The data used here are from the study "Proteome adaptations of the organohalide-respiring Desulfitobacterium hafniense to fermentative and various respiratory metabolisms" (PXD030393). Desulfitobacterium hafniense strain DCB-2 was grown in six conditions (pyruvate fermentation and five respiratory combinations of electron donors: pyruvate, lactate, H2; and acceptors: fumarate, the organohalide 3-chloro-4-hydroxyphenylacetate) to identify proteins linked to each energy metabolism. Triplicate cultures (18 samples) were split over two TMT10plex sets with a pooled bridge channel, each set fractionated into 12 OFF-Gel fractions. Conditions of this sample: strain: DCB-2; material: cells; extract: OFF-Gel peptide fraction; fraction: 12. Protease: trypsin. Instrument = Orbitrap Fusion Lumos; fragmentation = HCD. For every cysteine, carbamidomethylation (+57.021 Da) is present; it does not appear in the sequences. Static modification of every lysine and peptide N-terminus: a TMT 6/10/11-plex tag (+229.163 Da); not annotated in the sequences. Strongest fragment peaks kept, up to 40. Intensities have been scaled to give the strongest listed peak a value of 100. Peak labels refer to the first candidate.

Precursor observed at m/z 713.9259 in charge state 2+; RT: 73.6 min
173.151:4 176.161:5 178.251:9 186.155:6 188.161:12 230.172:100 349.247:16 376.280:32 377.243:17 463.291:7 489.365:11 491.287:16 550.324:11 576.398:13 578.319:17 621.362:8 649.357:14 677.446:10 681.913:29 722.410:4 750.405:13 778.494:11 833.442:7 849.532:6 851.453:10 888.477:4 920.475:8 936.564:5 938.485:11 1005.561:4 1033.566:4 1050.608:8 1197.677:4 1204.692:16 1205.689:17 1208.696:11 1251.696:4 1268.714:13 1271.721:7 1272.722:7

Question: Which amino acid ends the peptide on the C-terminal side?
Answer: Lysine, symbol K.

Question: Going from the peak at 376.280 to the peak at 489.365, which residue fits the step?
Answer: The interval measures 113.085 and matches leucine or isoleucine (L/I), residue mass 113.084.

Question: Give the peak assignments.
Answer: 230.172 (tag ion), 349.247 (a1), 376.280 (y1), 377.243 (b1), 463.291 (a2), 489.365 (y2), 491.287 (b2), 550.324 (a3), 576.398 (y3), 578.319 (b3), 621.362 (a4), 649.357 (b4), 677.446 (y4), 722.410 (a5), 750.405 (b5), 778.494 (y5), 833.442 (b6-H2O), 849.532 (y6), 851.453 (b6), 920.475 (b7-H2O), 936.564 (y7), 938.485 (b7), 1033.566 (b8-H2O), 1050.608 (y8)

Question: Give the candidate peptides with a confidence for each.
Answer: FNSATTSIK - 0.99

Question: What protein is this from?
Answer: Prokaryotic membrane lipoprotein lipid attachment site profile (Dhaf_0950, B8FYC5), residues 65 to 73.

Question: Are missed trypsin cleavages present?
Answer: The peptide contains none.